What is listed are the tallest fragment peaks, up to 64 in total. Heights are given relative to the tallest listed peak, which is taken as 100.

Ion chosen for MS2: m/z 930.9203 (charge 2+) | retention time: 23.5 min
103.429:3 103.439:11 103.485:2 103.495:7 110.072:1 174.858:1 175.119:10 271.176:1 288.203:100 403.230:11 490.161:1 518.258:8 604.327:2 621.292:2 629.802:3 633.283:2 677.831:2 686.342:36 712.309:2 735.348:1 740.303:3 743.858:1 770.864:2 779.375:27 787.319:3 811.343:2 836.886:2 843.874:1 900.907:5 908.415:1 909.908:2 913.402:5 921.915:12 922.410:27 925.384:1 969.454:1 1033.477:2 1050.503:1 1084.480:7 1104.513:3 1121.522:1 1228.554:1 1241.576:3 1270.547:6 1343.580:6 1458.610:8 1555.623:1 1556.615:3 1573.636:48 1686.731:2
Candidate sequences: {"GMDADLHANFRDDDIR": "confident"}
PTMs: none; Calculated monoisotopic mass: 1859.8221 Da; Error: +2.1 ppm; Cleavages seen: 13 of 15; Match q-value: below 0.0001; Protein match: RagB/SusD domain-containing protein (Celly_0666, F0RB99); Position in protein: 331-346; Organism: Cellulophaga lytica; Neutral mass: 1859.826 Da
Peak assignments:
103.429 3 none
103.439 11 none
103.485 2 none
103.495 7 none
110.072 1 imm. H
174.858 1 none
175.119 10 y1
271.176 1 y2-NH3
288.203 100 y2
403.230 11 y3
490.161 1 b5
518.258 8 y4
604.327 2 none
621.292 2 y10-NH3 2+
629.802 3 y10 2+
633.283 2 y5
677.831 2 y11-NH3 2+
686.342 36 y11 2+
712.309 2 a7
735.348 1 y12-NH3 2+
740.303 3 b7
743.858 1 y12 2+
770.864 2 y13-NH3 2+
779.375 27 y13 2+
787.319 3 b14 2+
811.343 2 b8
836.886 2 y14 2+
843.874 1 none
900.907 5 none
908.415 1 none
909.908 2 none
913.402 5 none
921.915 12 parent-H2O 2+
922.410 27 parent-NH3 2+
925.384 1 b9
969.454 1 none
1033.477 2 y8-NH3
1050.503 1 y8
1084.480 7 none
1104.513 3 y9-NH3
1121.522 1 none
1228.554 1 b11
1241.576 3 y10-NH3
1270.547 6 none
1343.580 6 b12
1458.610 8 b13
1555.623 1 b14-H2O
1556.615 3 b14-NH3
1573.636 48 b14
1686.731 2 b15

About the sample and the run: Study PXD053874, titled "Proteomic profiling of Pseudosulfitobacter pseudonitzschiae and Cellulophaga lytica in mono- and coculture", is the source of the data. The study's record names Cellulophaga lytica and Pseudosulfitobacter pseudonitzschiae. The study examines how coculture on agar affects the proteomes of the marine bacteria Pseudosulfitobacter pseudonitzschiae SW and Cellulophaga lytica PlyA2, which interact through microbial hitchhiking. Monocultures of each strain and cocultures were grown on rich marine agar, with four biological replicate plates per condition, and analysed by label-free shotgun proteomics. Sample conditions: material: cells from agar colonies; medium: RMAR agar (1.2% agar). Digestion of the proteins employed trypsin. Acquisition: HCD on Orbitrap Exploris 480.